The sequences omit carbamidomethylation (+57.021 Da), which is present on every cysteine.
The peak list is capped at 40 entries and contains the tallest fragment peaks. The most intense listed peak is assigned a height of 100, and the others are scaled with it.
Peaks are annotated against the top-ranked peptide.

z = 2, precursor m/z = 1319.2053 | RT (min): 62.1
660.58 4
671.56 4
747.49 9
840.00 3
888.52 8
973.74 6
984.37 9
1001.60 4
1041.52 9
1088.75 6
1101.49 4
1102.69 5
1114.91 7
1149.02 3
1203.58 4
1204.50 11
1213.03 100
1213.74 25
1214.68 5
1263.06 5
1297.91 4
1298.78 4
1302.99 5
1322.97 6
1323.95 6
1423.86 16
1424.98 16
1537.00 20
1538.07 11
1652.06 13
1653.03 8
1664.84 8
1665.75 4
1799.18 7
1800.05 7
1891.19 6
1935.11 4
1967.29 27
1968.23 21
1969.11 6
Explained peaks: 660.58: y6, 747.49: y7, 973.74: y9, 1088.75: y10, 1322.97: y12, 1423.86: y13, 1537.00: y14, 1652.06: y15, 1799.18: y16, 1967.29: y18, 984.37: y18++, 1041.52: y19++, 1114.91: y20++, 1213.03: y22++, 671.56: b6, 1101.49: b10, 1664.84: b15, 1891.19: b17, 1297.91: b12-H2O, 1323.95: y12 iso1, 1424.98: y13 iso1, 1538.07: y14 iso1, 1653.03: y15 iso1, 1665.75: b15 iso1, 1800.05: y16 iso1, 1968.23: y18 iso1
Suggested sequence: NVPVFNPAFDITPHDLISGIITEK [very high]
Mods: none
Calculated monoisotopic mass: 2636.3850 Da
Share of listed intensity explained: 79%
Backbone bonds with an ion: 13 of 23
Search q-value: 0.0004
From protein: Methylthioribose-1-phosphate isomerase (mtnA, O31662)
Location: 309-332
Organism: Bacillus subtilis
Specificity: one end was not made by the enzyme
Order not fixed by the main ion series: N1-V2, P3-V4, P7-A8, P13-H14, G19-K24

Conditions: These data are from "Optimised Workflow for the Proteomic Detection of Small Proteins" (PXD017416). The sample derives from Bacillus subtilis subsp. subtilis str. 168. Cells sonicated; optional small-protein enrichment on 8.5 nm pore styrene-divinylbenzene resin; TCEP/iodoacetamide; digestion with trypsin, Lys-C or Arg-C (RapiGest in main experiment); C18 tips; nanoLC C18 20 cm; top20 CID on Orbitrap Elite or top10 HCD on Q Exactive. Sample conditions: strain: 168 trp+; material: cells (intracellular proteins); extract: Lys-C digest; method: LTQ Orbitrap Elite, CID. Protease used: trypsin. The data were collected using CID fragmentation. The fragment scans are low resolution (about ±0.5 m/z).